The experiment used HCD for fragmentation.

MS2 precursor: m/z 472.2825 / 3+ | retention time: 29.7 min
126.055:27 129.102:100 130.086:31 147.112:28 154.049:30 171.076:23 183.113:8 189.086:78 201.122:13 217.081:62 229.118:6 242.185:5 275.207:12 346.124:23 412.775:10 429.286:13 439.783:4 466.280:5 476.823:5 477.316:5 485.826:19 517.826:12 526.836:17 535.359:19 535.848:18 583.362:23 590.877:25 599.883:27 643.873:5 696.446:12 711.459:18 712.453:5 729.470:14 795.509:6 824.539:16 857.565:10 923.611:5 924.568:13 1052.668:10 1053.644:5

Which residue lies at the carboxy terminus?
Lysine, written K.

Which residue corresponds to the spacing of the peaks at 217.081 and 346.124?
Subtraction gives 129.043, which matches the residue mass of glutamate (E) (129.043).

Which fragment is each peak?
[(147.11, "y(1)"), (275.21, "y(2)"), (729.47, "y(6)"), (857.57, "y(7)"), (429.29, "y(7)^2+"), (485.83, "y(8)^2+"), (535.36, "y(9)^2+"), (599.88, "y(10)^2+"), (217.08, "b(2)"), (346.12, "b(3)"), (129.10, "y(1)-H2O"), (130.09, "y(1)-NH3"), (477.32, "y(8)-NH3^2+"), (590.88, "y(10)-H2O^2+"), (189.09, "a(2)"), (466.28, "precursor-H2O^3+"), (201.12, "int EV-CO"), (229.12, "int EV"), (242.19, "int LK")]

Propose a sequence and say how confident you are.
- SEEVLKNRAIKK (0.99)

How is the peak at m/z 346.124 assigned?
Ion: b(3). m/z: 346.124. Corresponds to the first 3 residues (SEE), charge 1+.

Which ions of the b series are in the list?
b2 and b3.

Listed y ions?
y1, y2, y6, y7, y8, y9 and y10.

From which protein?
Nuclear pore complex protein Nup50 (NUP50, Q9UKX7), residues 31 to 42.